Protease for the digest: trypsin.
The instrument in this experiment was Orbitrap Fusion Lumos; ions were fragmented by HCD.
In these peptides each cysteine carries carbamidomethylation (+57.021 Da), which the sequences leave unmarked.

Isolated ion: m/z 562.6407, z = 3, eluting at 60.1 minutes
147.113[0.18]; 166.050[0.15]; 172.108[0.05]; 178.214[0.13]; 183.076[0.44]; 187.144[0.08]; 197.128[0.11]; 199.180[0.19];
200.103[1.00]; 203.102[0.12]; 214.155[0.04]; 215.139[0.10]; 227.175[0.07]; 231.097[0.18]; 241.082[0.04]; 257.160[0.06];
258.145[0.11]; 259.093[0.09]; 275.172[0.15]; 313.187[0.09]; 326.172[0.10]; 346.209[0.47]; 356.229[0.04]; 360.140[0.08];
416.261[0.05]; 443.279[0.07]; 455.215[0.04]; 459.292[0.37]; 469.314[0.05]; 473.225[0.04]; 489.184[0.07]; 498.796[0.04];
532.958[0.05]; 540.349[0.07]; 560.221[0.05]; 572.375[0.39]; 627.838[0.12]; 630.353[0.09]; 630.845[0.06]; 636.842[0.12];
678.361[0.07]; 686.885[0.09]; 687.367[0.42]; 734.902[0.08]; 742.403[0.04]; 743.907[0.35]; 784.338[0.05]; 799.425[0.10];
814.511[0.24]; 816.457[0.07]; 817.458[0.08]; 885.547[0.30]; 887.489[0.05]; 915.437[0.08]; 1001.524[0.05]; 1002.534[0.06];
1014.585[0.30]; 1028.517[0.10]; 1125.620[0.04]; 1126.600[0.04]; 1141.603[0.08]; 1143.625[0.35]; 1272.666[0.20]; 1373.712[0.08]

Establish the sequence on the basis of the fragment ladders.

Taking the precursor at m/z 562.6407 with its charge of 3+, we get a neutral mass of 1684.900 Da.

y-ion ladder, read starting at the C-terminus, from H2O plus a proton (19.018):
y1 147.113: +128.095 = K
y2 275.172: +128.059 = Q
y3 346.209: +71.037 = A
y4 459.292: +113.083 = L/I
y5 572.375: +113.083 = L/I
y? 814.511: +242.136 = possibly E + L/I, or K + N (order not shown)
y? 885.547: +71.036 = A
y? 1014.585: +129.038 = E
y? 1143.625: +129.040 = E
y? 1272.666: +129.041 = E
y? 1373.712: +101.046 = T
Remaining mass between the last y ion and MH+: 312.20 = maybe R + R

The b ladder begins at 1.007 (a proton) and is read from the N-terminus:
b2 200.103: +199.096 = possibly A + Q (order not shown)
b3 313.187: +113.084 = L/I

Together the steps give [gap 199.096]LTEEEA[gap 242.136]LLAQK, with each open stretch written as its mass. Leu and Ile weigh the same, so both are written L.

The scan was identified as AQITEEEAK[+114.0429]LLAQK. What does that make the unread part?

Gap 199.096 -> AQ (199.096)
Gap 242.136 -> K[+114.0429] (242.138)
Peptide mass: 1684.900 Da (calculated).

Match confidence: very strong, 99%
Fragment assignments: 147.113: y1+, 172.108: a2+, 183.076: b2-NH3+, 187.144: internal-IT-CO, 197.128: internal-IT-H2O, 199.180: internal-LL-CO, 200.103: b2+, 203.102: internal-TE-CO, 215.139: internal-IT, 227.175: internal-LL, 231.097: internal-TE, 241.082: internal-EE-H2O, 257.160: y2-H2O+, 258.145: y2-NH3+, 259.093: internal-EE, 275.172: y2+, 313.187: b3+, 346.209: y3+, 356.229: internal-K[+114.0429]L, 360.140: internal-TEE, 443.279: y7++, 459.292: y4+, 469.314: internal-K[+114.0429]LL, 473.225: internal-ITEE, 489.184: internal-TEEE, 498.796: y8-H2O++, 540.349: internal-AK[+114.0429]LL, 572.375: y5+, 627.838: y10-H2O++, 636.842: y10++, 678.361: y11-H2O++, 687.367: y11++, 734.902: y12-H2O++, 743.907: y12++, 784.338: b7-NH3+, 799.425: y13-NH3++, 814.511: y6+, 885.547: y7+, 1014.585: y8+, 1125.620: y9-H2O+, 1126.600: y9-NH3+, 1143.625: y9+, 1272.666: y10+, 1373.712: y11+